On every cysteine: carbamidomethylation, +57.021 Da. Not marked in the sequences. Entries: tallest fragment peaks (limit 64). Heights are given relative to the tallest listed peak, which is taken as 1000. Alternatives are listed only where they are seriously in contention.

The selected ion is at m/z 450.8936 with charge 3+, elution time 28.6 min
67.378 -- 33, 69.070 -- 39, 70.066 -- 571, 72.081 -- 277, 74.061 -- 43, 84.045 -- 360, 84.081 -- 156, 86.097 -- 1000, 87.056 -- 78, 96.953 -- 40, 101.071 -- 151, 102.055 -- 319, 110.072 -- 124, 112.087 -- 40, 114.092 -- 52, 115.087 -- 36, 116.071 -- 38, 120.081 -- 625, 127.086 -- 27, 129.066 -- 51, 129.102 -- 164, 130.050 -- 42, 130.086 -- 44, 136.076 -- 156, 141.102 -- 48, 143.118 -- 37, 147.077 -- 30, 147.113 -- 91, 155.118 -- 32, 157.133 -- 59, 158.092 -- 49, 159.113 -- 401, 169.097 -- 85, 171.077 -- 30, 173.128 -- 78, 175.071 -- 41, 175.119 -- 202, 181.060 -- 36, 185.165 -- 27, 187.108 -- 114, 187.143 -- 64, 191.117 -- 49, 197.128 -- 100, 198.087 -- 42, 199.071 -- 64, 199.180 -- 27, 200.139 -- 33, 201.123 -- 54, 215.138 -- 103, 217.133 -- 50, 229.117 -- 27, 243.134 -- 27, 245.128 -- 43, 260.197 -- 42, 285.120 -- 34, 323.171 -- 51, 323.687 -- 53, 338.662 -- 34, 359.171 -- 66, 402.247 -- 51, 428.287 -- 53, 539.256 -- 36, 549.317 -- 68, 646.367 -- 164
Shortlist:
1. SVSSQSEPFNLR [probable]
Calculated mass: 1349.6575 Da
Error: +1.1 ppm
Bond coverage: 5 of 11
Precursor neutral mass: 1349.659 Da
Annotated peaks: 175.12 = y(1), 402.25 = y(3), 549.32 = y(4), 646.37 = y(5), 323.69 = y(5)^2, 187.11 = b(2), 158.09 = y(1)-17, 169.10 = b(2)-18, 159.11 = a(2), 147.08 = internal SS-28, 175.07 = internal SS, 217.13 = internal PF-28, 245.13 = internal PF, 359.17 = internal PFN, 70.07 = imm P, 72.08 = imm V, 84.05 = imm E-18, 86.10 = imm L/I, 87.06 = imm N, 101.07 = imm Q, 102.06 = imm E, 112.09 = imm R-17, 120.08 = imm F

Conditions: Protease used: trypsin. These are HCD spectra.